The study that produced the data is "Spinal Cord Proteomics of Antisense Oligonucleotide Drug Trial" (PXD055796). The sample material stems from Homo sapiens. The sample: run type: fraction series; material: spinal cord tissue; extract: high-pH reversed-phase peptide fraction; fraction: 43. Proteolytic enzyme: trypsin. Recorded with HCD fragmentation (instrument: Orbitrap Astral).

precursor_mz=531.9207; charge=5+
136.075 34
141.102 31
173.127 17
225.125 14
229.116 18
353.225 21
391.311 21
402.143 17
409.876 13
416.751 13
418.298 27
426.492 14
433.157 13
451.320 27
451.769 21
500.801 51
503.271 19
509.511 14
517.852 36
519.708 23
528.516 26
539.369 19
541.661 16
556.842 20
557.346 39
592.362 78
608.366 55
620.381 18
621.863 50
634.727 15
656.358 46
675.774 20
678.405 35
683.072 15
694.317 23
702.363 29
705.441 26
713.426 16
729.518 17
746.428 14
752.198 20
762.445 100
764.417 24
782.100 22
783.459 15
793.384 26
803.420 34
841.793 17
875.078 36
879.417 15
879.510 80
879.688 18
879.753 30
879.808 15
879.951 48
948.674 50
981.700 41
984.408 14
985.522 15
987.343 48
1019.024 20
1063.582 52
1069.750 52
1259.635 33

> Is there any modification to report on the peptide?
Yes, a TMTpro tag on the N-terminus and a TMTpro tag on K19.

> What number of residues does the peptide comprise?
A total of 19 residues.

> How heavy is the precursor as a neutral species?
The expression (m/z − 1.00728) × 5 evaluates to 2654.567 Da.

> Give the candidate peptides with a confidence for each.
(+304.21)-ISSIQSIVPALEIANAHRK(+304.21)
Certainty: 0.99

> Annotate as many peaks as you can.
762.45  y(11)^2
592.36  b(3)
608.37  y(14)^3
500.80  y(6)^2
621.86  y(8)^2
557.35  y(7)^2
678.41  y(9)^2
451.32  y(1)
418.30  b(1)
528.52  p-NH3^5
705.44  b(4)
541.66  y(12)^3

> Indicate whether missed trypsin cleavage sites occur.
Yes; the enzyme missed 1, after R18.

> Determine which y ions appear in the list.
y1, y6, y7, y8, y9, y11, y12 and y14.

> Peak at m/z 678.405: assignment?
Ion: y(9)^2. m/z: 678.405. Corresponds to the last 9 residues (LEIANAHRK), charge 2+.